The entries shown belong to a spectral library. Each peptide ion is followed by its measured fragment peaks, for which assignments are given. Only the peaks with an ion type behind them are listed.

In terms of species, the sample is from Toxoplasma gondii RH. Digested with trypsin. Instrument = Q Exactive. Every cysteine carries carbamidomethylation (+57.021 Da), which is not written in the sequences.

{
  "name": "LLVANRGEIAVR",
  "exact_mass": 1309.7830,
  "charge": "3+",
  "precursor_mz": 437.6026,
  "MZ": [102.055, 143.119, 158.093, 171.113, 175.119, 199.181, 215.139, 227.176, 243.134, 345.223, 418.241, 458.309, 493.279, 542.815, 599.361, 644.375, 783.451],
  "i": [5, 12, 10, 5, 60, 94, 45, 28, 23, 6, 57, 11, 35, 100, 29, 16, 9],
  "label": ["E immonium", "int VA-CO", "y1-NH3", "int VA", "y1", "a2", "int EI-CO", "b2", "int EI", "y3", "b8-H2O(2+)", "y4", "y9(2+)", "y10(2+)", "y11(2+)", "y6", "y7-NH3"]
}
Match confidence: 0.99

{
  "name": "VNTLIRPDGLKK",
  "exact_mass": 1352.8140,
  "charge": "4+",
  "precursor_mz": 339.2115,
  "MZ": [101.107, 112.087, 129.102, 130.087, 147.113, 197.093, 214.119, 223.160, 257.197, 275.208, 383.193, 407.251, 445.313, 454.787, 463.793, 482.275, 511.291, 520.337, 595.360, 657.393],
  "i": [3, 4, 100, 28, 33, 2, 2, 6, 3, 8, 3, 10, 5, 4, 29, 9, 2, 7, 6, 3],
  "label": ["K immonium", "R-NH3 immonium", "y1-H2O", "y1-NH3", "y1", "b2-NH3", "b2", "y4(2+)", "y2-H2O", "y2", "int PDGL", "y7(2+)", "y4", "y8-H2O(2+)", "y8(2+)", "int IRPD", "int PDGLK", "y9(2+)", "b11-H2O(2+)", "y6"]
}
Match confidence: 0.99

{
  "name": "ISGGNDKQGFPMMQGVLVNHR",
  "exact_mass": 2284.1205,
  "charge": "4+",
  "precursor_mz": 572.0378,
  "MZ": [173.129, 175.119, 201.125, 240.135, 312.179, 426.220, 461.253, 488.199, 525.290, 638.377, 641.324, 737.443, 794.466, 905.489, 922.531, 1053.565],
  "i": [33, 74, 27, 28, 7, 43, 27, 10, 50, 73, 19, 9, 100, 18, 41, 34],
  "label": ["a2", "y1", "b2", "b3-H2O", "y2", "y3", "int KQGF", "int PMMQ", "y4", "y5", "y11(2+)", "y6", "y7", "y8-NH3", "y8", "y9"]
}
Match confidence: 0.99

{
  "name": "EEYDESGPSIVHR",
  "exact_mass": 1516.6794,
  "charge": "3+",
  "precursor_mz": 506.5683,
  "MZ": [110.071, 127.087, 136.076, 145.061, 155.082, 157.098, 158.093, 167.081, 175.119, 185.093, 199.072, 217.082, 231.098, 237.136, 241.082, 245.077, 251.102, 259.092, 279.097, 295.152, 312.178, 354.711, 383.223, 404.148, 408.142, 411.247, 417.734, 426.737, 482.257, 524.329, 611.363, 708.416, 765.438, 852.468, 981.509],
  "i": [10, 4, 100, 3, 4, 4, 3, 9, 35, 5, 5, 12, 14, 3, 10, 13, 9, 6, 19, 3, 19, 12, 9, 3, 3, 32, 2, 5, 3, 17, 26, 21, 20, 16, 3],
  "label": ["H immonium", "int GP-CO", "Y immonium", "int SG", "int GP", "int PS-CO", "y1-NH3", "int PS-H2O", "y1", "int PS", "int ES-H2O", "int ES", "a2", "int VH", "b2-H2O", "int DE", "int YD-CO", "b2", "int YD", "y2-NH3", "y2", "y6(2+)", "y7(2+)", "b3-H2O", "int EYD", "y3", "y8-H2O(2+)", "y8(2+)", "y9-H2O(2+)", "y4", "y5", "y6", "y7", "y8", "y9"]
}
Match confidence: 0.99

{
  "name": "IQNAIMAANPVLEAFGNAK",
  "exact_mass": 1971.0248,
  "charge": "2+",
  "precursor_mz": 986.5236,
  "MZ": [158.093, 186.088, 197.130, 218.150, 225.124, 242.150, 243.109, 299.172, 310.213, 311.173, 314.145, 316.171, 356.194, 372.189, 382.207, 388.167, 389.216, 399.235, 409.222, 410.205, 427.232, 510.294, 523.294, 536.284, 540.317, 607.322, 736.366, 849.447, 948.513, 1027.562, 1028.545, 1045.569, 1142.585, 1159.608, 1230.654, 1301.690, 1432.725, 1545.825],
  "i": [5, 21, 7, 4, 15, 68, 17, 46, 9, 5, 34, 7, 49, 4, 21, 8, 25, 14, 4, 30, 79, 12, 5, 39, 8, 53, 32, 31, 4, 4, 8, 100, 8, 42, 37, 40, 66, 22],
  "label": ["int NA-CO", "int NA", "int PV", "y2", "b2-NH3", "b2", "int QN", "int NAI", "int PVL", "int NPV", "int QNA", "int AIM", "b3", "y4-NH3", "int ANPV", "int MAAN", "y4", "a4", "b4-H2O", "b4-NH3", "b4", "int PVLEA", "y10(2+)", "y5", "b5", "y6", "y7", "y8", "y9", "y10-H2O", "y10-NH3", "y10", "y11-NH3", "y11", "y12", "y13", "y14", "y15"]
}
Match confidence: 0.99